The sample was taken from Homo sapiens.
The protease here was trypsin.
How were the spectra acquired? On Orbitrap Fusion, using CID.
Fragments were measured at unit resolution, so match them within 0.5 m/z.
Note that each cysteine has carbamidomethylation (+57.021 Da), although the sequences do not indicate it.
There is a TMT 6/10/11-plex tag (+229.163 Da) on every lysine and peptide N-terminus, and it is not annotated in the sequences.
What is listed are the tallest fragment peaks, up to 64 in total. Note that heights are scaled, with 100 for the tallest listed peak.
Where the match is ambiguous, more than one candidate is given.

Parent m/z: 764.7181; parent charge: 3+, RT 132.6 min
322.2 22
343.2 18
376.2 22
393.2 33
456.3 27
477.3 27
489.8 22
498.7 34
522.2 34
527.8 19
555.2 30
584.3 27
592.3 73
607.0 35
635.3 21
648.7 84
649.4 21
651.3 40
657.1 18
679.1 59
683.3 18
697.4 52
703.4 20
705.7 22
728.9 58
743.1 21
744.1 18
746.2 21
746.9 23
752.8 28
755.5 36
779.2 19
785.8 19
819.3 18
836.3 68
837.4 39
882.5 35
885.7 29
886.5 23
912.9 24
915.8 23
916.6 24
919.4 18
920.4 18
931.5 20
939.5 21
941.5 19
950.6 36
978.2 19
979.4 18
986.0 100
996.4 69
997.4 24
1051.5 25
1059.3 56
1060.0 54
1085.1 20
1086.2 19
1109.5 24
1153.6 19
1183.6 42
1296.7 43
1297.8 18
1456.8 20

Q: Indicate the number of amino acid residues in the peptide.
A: Number of residues: 18.

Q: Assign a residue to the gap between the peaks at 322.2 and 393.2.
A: The gap comes to 71.0. The residue that fits is alanine (A), residue mass 71.0.

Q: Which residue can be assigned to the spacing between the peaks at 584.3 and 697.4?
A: The spacing comes out at 113.1. That corresponds to leucine or isoleucine (L/I), residue mass 113.1.

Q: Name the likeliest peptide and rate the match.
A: LLQLGQGDELCGQEEAFR (confidence 99%)

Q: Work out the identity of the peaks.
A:
- 322.2: y2
- 343.2: b1
- 376.2: y3-17
- 393.2: y3
- 456.3: b2
- 498.7: y8^2+
- 522.2: y4
- 527.8: b8^2+
- 555.2: y9^2+
- 584.3: b3
- 592.3: b9^2+
- 648.7: b10^2+
- 651.3: y5
- 697.4: b4
- 705.7: y12^2+
- 728.9: b11^2+
- 779.2: y6
- 819.3: y7-17
- 836.3: y7
- 837.4: y7 M+1
- 882.5: b6
- 885.7: b14^2+
- 939.5: b7
- 941.5: b15-18^2+
- 950.6: b15^2+
- 986.0: b16^2+
- 996.4: y8
- 997.4: y8 M+1
- 1059.3: b17^2+
- 1109.5: y9
- 1183.6: b9
- 1296.7: b10
- 1297.8: b10 M+1
- 1456.8: b11

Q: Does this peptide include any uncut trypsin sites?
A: Zero.

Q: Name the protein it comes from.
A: Nitric oxide synthase 3 (NOS3, P29474), residues 679 to 696.

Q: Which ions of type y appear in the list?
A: y2, y3, y4, y5, y6, y7, y8, y9 and y12.

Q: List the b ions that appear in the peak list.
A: b1, b2, b3, b4, b6, b7, b8, b9, b10, b11, b14, b15, b16 and b17.